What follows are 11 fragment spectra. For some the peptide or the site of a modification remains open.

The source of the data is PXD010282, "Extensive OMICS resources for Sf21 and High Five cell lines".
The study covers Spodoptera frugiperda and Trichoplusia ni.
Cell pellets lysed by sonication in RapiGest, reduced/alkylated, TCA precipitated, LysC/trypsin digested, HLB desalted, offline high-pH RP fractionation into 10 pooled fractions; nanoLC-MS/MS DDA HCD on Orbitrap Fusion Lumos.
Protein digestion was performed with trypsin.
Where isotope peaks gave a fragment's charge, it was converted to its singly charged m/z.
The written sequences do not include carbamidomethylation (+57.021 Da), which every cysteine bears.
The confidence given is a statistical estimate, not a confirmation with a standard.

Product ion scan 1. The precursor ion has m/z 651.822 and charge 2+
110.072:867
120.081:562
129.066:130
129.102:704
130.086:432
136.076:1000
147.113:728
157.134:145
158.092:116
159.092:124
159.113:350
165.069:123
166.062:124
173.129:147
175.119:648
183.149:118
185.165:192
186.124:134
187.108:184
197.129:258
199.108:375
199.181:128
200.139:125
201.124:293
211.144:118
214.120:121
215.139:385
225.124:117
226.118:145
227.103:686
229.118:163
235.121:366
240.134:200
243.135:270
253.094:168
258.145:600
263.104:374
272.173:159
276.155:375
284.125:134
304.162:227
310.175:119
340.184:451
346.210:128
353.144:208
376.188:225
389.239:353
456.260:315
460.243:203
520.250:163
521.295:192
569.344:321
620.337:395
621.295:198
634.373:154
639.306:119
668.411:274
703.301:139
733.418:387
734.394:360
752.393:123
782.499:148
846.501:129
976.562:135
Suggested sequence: unidentified

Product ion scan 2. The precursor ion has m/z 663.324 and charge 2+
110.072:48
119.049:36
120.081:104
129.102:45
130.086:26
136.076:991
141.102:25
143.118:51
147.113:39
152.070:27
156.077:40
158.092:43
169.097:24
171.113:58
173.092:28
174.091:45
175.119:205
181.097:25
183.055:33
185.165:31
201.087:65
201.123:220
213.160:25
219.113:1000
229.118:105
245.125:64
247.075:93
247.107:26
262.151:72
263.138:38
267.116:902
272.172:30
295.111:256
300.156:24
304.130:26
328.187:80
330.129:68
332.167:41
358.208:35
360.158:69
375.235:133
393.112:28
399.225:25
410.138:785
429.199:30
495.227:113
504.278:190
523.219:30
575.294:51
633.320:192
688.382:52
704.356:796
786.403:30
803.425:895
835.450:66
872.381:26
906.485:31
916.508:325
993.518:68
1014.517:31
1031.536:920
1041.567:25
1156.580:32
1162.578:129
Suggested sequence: unknown

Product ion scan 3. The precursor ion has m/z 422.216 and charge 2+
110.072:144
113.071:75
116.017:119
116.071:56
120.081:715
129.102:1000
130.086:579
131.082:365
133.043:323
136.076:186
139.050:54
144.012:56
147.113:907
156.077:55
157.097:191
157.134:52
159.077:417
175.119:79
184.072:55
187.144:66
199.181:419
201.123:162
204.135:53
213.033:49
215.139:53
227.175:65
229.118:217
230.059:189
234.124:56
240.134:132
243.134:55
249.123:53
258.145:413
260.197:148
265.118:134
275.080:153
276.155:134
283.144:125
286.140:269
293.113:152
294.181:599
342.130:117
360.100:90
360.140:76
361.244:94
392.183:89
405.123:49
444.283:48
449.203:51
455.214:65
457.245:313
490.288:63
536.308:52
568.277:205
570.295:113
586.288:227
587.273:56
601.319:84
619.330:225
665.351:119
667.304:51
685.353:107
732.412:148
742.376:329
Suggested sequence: TGVEYFK
Conf.: probable
Modified residues: none
Peak annotations:
120.081 → immonium F
129.102 → y1-H2O
130.086 → y1-NH3
131.082 → a2
136.076 → immonium Y
147.113 → y1
157.097 → GV internal
159.077 → b2
201.123 → VE-CO internal
229.118 → VE internal
240.134 → b3-H2O
258.145 → b3
265.118 → EY-CO internal
286.140 → GVE internal
293.113 → EY internal
294.181 → y2
392.183 → VEY internal
449.203 → GVEY internal
457.245 → y3
568.277 → y4-H2O
586.288 → y4
685.353 → y5
742.376 → y6

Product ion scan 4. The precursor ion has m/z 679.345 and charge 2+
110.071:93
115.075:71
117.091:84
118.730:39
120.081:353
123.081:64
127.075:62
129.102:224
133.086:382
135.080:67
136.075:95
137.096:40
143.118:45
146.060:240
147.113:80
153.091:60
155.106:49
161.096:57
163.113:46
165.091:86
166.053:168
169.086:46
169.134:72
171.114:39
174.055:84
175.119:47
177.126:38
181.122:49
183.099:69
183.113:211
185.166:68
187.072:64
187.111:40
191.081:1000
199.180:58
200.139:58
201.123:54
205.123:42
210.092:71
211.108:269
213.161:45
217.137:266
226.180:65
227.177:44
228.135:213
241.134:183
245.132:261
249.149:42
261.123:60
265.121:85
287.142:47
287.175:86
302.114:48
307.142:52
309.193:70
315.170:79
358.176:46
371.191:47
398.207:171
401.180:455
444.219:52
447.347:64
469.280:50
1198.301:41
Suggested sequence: unknown

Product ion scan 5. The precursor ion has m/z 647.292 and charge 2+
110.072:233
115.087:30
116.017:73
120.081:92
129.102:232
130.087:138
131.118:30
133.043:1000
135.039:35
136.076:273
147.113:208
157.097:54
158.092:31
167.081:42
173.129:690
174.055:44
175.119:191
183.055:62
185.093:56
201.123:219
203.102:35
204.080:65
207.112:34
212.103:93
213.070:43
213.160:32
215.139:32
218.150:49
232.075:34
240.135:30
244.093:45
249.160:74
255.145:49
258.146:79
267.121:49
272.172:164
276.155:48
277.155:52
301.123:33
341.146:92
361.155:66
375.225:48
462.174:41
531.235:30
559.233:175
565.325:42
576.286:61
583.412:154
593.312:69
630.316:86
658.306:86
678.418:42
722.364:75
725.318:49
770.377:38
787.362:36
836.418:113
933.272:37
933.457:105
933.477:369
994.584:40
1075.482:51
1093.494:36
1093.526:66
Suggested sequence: unknown

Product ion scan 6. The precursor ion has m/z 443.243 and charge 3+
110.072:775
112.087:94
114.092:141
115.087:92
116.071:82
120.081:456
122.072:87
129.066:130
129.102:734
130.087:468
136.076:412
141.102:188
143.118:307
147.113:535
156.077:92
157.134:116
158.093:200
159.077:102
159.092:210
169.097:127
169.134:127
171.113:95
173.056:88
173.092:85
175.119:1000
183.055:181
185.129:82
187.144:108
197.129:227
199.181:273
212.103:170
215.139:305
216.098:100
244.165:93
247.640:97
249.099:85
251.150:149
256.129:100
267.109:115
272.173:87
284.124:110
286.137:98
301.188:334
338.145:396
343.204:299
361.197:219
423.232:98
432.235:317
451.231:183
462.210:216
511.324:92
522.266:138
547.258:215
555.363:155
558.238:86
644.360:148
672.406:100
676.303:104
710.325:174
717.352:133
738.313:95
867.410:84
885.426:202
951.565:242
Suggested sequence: no reliable match

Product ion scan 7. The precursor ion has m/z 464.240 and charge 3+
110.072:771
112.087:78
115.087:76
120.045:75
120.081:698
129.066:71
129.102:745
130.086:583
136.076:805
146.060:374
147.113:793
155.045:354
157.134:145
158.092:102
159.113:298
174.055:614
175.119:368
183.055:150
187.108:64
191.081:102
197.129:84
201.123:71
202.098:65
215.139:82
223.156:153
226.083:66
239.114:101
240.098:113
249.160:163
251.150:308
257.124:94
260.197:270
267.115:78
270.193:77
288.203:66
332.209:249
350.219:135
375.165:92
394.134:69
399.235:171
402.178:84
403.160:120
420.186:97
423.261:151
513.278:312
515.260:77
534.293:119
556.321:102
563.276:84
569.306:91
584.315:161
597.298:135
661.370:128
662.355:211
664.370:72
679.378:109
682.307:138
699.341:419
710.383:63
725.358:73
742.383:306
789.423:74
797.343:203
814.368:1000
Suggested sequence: no confident match

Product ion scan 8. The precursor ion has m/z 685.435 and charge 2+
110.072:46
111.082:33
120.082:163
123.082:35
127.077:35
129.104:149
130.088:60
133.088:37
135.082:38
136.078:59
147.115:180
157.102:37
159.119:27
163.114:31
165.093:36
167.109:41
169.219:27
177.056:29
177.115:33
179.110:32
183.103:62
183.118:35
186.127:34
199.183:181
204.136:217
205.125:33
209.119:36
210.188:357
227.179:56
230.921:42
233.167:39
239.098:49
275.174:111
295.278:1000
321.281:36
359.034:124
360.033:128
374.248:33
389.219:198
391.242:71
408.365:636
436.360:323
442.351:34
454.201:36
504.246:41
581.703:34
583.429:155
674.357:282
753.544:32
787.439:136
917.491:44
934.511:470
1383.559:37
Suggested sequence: unidentified

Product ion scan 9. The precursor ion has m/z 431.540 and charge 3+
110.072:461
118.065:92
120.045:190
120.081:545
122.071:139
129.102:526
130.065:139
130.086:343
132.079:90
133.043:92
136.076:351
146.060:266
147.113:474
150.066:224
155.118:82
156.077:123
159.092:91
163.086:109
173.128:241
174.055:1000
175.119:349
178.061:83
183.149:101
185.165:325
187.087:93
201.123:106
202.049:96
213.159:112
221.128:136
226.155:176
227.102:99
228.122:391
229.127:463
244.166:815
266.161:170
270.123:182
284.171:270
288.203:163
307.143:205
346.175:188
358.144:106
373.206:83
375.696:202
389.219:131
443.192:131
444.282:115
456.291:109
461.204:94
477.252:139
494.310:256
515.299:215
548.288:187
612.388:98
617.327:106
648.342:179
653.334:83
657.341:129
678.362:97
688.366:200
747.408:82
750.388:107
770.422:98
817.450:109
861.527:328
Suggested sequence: none found

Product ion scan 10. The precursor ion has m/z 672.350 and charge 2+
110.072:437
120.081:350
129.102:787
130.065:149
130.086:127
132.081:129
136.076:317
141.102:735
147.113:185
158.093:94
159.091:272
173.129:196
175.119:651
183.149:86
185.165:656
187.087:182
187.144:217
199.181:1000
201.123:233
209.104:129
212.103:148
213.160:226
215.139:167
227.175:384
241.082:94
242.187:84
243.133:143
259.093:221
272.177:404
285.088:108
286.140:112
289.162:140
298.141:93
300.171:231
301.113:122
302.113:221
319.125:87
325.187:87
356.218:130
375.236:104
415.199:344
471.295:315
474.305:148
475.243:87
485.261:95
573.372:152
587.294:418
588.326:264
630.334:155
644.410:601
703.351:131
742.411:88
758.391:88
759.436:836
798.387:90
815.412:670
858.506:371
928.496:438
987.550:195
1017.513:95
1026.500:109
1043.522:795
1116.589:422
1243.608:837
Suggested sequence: LWDLGQNNINR as its M+1 isotope
Conf.: probable
Modified residues: none
Peak annotations:
158.093 → y1-NH3
159.091 → immonium W
175.119 → y1
272.177 → a2
286.140 → DLG internal
289.162 → y2
300.171 → b2
415.199 → b3
630.334 → y5
758.391 → y6
798.387 → y7-NH3
815.412 → y7
928.496 → y8
1026.500 → y9-NH3
1043.522 → y9

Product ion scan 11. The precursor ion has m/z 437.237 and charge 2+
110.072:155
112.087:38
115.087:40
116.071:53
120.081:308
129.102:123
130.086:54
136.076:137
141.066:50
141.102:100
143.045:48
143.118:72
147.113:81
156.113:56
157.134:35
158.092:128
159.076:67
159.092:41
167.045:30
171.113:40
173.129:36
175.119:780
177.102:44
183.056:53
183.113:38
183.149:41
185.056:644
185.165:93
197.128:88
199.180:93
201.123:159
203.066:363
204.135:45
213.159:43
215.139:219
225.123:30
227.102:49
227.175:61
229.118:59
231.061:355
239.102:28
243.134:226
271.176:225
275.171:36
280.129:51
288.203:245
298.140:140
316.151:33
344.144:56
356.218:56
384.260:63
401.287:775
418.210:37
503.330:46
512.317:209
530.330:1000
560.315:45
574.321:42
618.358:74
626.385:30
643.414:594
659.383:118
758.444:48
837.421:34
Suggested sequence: DDLELLR
Conf.: possible
Not ruled out: DDIEIIR (possible)
Mass alone cannot separate the I and L versions.
Peak annotations, assuming the first:
112.087 → immonium R-NH3
158.092 → y1-NH3
175.119 → y1
199.180 → LL-CO internal
201.123 → DL-CO internal
203.066 → a2
215.139 → LE-CO internal
225.123 → LE-H2O internal
227.175 → LL internal
229.118 → DL internal
231.061 → b2
243.134 → LE internal
271.176 → y2-NH3
288.203 → y2
316.151 → a3
344.144 → b3
356.218 → LEL internal
384.260 → y3-NH3
401.287 → y3
512.317 → y4-H2O
530.330 → y4
626.385 → y5-NH3
643.414 → y5
758.444 → y6